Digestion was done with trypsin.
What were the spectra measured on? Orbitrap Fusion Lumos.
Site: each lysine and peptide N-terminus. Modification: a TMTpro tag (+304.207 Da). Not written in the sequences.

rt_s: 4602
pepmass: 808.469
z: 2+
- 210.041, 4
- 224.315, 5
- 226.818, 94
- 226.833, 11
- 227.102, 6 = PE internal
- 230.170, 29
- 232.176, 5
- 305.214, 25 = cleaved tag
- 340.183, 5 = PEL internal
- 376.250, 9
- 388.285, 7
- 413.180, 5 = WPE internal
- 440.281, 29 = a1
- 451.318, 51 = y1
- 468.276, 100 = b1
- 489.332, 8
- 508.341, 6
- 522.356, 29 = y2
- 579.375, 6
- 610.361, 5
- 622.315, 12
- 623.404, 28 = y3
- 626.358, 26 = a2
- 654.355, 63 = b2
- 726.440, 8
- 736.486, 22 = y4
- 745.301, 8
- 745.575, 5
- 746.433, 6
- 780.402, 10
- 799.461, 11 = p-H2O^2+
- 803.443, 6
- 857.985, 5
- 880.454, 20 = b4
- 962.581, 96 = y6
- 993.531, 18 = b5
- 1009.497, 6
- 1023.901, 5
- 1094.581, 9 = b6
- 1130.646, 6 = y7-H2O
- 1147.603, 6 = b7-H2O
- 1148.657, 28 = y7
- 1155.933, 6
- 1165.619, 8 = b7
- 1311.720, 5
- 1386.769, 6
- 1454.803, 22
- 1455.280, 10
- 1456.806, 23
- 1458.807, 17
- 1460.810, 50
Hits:
* YWPELTAK, probability 0.99
Calculated mass: 1614.9267 Da; Bonds covered: 6 of 7; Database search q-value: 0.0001; Observed mass: 1614.923 Da; Order not shown by the fragments: P3-E4